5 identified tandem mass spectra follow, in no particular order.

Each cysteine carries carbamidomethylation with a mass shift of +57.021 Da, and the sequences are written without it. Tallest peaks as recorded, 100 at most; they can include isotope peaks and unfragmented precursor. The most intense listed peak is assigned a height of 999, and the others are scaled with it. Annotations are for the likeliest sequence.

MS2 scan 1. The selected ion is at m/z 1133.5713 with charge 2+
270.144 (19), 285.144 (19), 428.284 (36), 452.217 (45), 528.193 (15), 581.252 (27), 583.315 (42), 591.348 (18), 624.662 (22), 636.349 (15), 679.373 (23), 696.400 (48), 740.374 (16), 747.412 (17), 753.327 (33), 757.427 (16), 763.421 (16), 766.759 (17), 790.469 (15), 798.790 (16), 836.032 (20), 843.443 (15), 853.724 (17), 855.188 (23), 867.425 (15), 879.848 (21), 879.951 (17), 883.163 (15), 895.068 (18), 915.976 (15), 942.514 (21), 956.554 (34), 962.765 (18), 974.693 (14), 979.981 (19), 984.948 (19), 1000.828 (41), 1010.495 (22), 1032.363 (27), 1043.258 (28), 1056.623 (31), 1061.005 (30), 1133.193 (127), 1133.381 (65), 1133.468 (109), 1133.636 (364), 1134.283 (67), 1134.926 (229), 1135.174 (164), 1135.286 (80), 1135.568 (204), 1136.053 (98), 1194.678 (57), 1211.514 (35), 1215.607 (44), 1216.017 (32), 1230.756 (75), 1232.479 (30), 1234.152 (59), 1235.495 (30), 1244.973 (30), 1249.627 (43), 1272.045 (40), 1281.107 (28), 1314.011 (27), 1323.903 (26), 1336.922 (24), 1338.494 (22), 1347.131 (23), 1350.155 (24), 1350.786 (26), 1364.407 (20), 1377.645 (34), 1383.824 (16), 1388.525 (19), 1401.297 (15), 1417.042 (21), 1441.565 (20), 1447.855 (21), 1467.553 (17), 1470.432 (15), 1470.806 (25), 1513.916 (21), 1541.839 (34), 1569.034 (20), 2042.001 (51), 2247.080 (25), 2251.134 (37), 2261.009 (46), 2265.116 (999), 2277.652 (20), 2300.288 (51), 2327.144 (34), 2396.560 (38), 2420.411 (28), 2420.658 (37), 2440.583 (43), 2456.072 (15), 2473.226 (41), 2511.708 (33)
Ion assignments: y6 = 753.327, y11 = 1211.514, b5 = 583.315, b6 = 696.400, b8 = 956.554, b6-NH3 = 679.373
Possible sequences: {"LQNLNIFLVGCGAIGCEM(+15.99)LK": "90%"}
Modified residues: oxidation on M18
Molecular formula: C98H164N26O29S3
Matched intensity: 4%
Cleavages seen: 5 of 19
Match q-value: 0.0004
Protein's organism: Mus musculus
Stretches of unproven order: L1-N5, F7-L8, G10-I14, G15-K20

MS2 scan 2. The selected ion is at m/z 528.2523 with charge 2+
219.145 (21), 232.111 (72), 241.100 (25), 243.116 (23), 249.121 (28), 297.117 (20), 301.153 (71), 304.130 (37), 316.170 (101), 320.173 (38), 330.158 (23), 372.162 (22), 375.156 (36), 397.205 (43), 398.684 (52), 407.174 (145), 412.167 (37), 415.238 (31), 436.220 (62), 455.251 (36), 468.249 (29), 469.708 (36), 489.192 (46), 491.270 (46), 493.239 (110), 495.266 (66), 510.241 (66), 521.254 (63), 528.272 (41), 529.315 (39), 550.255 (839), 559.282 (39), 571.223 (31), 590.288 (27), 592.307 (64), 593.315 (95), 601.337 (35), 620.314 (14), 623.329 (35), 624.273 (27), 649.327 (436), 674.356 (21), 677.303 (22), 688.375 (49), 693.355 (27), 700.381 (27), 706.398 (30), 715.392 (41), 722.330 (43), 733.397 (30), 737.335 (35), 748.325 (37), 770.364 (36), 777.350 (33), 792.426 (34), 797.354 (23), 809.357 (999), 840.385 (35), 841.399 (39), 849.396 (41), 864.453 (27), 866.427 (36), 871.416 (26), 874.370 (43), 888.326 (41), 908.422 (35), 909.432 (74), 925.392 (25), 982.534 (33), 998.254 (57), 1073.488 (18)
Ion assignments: y4 = 436.220, y5 = 493.239, y6 = 550.255, y7 = 649.327, y8 = 809.357, y9 = 908.422, b3 = 407.174, a2 = 219.145, int(VGGS) = 301.153
Possible sequences: {"FVCVGGSSSR": "99%"}
Modified residues: only the fixed ones
Molecular formula: C43H70N14O15S
Matched intensity: 53%
Cleavages seen: 6 of 9
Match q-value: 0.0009
Protein's organism: Mus musculus
Stretches of unproven order: S7-R10

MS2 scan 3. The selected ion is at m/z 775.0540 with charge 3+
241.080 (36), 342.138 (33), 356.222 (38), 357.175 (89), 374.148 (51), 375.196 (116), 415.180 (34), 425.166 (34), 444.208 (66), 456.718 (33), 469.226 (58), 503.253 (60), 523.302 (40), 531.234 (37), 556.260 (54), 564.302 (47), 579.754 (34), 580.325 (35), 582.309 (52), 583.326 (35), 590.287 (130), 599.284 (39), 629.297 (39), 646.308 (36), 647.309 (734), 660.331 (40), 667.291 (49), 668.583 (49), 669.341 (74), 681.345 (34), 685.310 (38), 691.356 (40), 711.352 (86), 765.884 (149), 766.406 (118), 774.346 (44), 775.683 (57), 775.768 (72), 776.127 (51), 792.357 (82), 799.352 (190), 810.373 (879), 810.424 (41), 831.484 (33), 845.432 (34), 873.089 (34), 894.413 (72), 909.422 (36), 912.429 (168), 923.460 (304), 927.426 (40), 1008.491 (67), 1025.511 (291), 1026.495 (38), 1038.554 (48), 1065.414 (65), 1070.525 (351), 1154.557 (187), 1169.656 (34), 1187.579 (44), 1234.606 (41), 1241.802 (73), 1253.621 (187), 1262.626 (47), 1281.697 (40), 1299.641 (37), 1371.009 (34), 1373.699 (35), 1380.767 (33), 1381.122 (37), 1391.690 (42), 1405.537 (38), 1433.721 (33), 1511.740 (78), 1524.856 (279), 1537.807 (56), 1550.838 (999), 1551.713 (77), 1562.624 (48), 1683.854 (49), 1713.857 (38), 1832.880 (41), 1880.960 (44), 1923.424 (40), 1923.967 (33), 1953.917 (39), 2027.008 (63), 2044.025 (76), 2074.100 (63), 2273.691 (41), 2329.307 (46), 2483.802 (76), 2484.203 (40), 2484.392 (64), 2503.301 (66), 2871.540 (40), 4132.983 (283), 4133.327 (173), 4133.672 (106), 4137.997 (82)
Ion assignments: y3 = 375.196, y4 = 503.253, y5 = 590.287, y6 = 647.309, y7 = 810.373, y8 = 923.460, y9 = 1070.525, b3 = 357.175, b4 = 444.208, b7 = 799.352, b8 = 912.429, b9 = 1025.511, b10 = 1154.557, b11 = 1253.621, y6-H2O = 629.297, y7-H2O = 792.357, b8-H2O = 894.413, b9-NH3 = 1008.491, int(PEEL) = 469.226, int(PEELI) = 582.309, int(PEELIE) = 711.352
Possible sequences: {"NLESPEELIEVFIYGSQNNK": "99%"}
Modified residues: none
Molecular formula: C103H159N25O36
Matched intensity: 44%
Cleavages seen: 13 of 19
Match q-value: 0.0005
Protein's organism: Mus musculus
Stretches of unproven order: N1-E3, P5-E7, N18-K20

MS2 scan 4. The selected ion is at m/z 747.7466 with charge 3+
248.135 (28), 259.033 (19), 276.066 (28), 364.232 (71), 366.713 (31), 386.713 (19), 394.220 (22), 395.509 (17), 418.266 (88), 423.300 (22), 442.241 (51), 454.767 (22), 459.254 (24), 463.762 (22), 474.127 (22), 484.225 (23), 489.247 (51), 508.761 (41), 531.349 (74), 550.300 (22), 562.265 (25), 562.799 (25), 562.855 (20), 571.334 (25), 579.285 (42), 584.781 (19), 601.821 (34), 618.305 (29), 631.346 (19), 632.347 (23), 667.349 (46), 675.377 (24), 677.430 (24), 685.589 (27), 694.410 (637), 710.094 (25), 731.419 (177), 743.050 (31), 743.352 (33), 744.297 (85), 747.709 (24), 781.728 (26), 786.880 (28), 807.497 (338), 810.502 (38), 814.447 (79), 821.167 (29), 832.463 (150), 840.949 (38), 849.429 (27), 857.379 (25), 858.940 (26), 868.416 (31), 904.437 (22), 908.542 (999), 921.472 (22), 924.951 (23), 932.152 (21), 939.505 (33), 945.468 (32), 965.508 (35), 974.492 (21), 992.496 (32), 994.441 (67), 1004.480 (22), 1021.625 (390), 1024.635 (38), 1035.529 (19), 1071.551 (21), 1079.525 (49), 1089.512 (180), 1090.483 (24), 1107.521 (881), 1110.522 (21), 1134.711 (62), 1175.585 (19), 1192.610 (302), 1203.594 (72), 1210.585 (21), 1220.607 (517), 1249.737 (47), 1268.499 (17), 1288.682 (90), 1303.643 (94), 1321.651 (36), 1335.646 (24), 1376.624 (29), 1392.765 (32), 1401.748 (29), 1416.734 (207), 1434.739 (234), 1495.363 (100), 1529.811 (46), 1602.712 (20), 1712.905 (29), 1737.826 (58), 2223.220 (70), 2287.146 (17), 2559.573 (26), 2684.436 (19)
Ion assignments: y4 = 418.266, y5 = 531.349, y6 = 694.410, y7 = 807.497, y8 = 908.542, y9 = 1021.625, y10 = 1134.711, y11 = 1249.737, y17++ = 939.505, b3 = 364.232, b7 = 731.419, b8 = 832.463, b9 = 992.496, b10 = 1107.521, b11 = 1220.607, b12++ = 667.349, b13 = 1434.739, b8-H2O = 814.447, b9-H2O = 974.492, b10-H2O = 1089.512, b13-H2O = 1416.734, b14-H2O = 1529.811, a10 = 1079.525, a11 = 1192.610, int(CD) = 276.066
Possible sequences: {"LLHPGVNTCDIITLYISAIK": "99%"}
Modified residues: only the fixed ones
Molecular formula: C102H169N25O29S
Matched intensity: 70%
Cleavages seen: 11 of 19
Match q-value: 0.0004
Protein's organism: Mus musculus
Stretches of unproven order: L1-H3, P4-N7, S17-K20

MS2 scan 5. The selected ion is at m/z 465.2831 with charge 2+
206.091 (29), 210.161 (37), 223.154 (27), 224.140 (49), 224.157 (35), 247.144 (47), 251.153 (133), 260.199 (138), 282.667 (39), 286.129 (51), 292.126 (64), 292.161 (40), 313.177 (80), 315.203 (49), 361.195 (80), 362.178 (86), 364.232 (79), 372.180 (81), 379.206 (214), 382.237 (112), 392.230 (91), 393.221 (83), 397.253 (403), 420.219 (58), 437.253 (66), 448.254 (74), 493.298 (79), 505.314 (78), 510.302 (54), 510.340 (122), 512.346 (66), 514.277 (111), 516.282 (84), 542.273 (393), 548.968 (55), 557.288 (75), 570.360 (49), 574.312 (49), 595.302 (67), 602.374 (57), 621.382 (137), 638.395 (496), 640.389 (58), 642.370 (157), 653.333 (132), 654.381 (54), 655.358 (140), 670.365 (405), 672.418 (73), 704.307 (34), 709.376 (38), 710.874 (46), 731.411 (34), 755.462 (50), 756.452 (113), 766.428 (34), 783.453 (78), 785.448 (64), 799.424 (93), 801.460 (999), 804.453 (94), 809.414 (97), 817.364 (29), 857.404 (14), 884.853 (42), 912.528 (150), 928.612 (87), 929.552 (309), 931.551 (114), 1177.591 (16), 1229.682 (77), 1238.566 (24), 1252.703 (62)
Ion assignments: y2 = 260.199, y3 = 397.253, y4 = 510.340, y5 = 638.395, y6 = 801.460, b2 = 292.161, b3 = 420.219, b5 = 670.365, b6 = 783.453, b6++ = 392.230, y5-NH3 = 621.382, b4-NH3 = 516.282, b5-NH3 = 653.333, b6-NH3 = 766.428, a5 = 642.370, p = 929.552, int(IHL) = 364.232, int(QIH) = 379.206, int(YQIH) = 542.273
Possible sequences: {"KYQIHLK": "99%"}
Modified residues: none
Molecular formula: C44H72N12O10
Matched intensity: 55%
Cleavages seen: 6 of 6
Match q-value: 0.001
Protein's organism: Mus musculus
Stretches of unproven order: none

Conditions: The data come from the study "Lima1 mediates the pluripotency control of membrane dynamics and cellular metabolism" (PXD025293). Material from Mus musculus was analysed. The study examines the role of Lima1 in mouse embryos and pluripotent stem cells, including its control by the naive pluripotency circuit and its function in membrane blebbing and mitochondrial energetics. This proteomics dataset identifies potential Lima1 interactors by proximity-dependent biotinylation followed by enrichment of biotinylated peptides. Digestion of the proteins employed trypsin. The peptides were measured on timsTOF Pro. These are deconvoluted peaks, so an ion of higher charge, the precursor included, can appear at its 1+ m/z.